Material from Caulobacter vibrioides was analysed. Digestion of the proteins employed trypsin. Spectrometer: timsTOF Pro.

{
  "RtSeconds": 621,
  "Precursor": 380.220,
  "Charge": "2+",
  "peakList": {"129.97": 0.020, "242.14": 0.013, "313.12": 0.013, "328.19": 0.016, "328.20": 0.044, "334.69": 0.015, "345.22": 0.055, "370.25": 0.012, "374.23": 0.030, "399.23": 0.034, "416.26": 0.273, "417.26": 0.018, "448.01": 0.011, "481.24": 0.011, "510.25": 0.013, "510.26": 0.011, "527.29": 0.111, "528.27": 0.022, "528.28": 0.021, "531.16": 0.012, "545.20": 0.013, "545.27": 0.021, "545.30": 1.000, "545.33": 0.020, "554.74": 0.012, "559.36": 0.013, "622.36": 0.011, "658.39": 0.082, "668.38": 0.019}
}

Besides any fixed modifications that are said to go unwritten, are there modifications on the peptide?
The answer is no.

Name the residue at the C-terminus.
R = arginine.

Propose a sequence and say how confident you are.
  TLEAGLR	almost certain

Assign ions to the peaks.
y3 345.22 | y4 416.26 | y5 545.30 | y6 658.39 | y3-NH3 328.20 | y4-NH3 399.23 | y5-H2O 527.29 | y5-NH3 528.27

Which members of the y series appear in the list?
y3, y4, y5 and y6.